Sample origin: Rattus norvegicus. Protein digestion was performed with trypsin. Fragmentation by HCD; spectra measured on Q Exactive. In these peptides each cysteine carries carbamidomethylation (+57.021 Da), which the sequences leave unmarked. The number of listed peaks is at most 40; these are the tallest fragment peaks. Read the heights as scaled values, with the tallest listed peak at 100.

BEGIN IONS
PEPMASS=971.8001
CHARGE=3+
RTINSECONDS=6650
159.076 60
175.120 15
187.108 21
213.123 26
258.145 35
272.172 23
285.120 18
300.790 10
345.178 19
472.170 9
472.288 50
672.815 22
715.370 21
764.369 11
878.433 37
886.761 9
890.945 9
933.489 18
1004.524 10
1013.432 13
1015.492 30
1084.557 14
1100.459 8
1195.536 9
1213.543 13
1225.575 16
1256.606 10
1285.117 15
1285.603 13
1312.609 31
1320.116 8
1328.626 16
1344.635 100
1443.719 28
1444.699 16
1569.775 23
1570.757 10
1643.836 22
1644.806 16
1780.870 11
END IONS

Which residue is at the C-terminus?
Arginine (R)

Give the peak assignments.
1344.635,y_11
159.076,b_2
472.288,y_4
878.433,y_7
258.145,b_3
1312.609,b_24-H2O++
1015.492,y_8
1443.719,y_12
272.172,y_2
1569.775,b_15
1643.836,y_14
672.815,y_11++
187.108,int VS
715.370,y_6
345.178,b_4
1328.626,y_23++
1285.117,y_22++
175.120,y_1
1780.870,y_15
1256.606,y_21++
890.945,y_15++
1320.116,y_23-NH3++

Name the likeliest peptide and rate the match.
1. SAVSGPDDYLQHSIVPTMHYQDSLPR, probability 99%

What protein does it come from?
Carnitine O-palmitoyltransferase 2, mitochondrial (Cpt2, P18886), residues 26 to 51.

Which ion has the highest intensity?
The m/z 1344.635 peak is y_11, meaning the last 11 residues (PTMHYQDSLPR), charge 1+.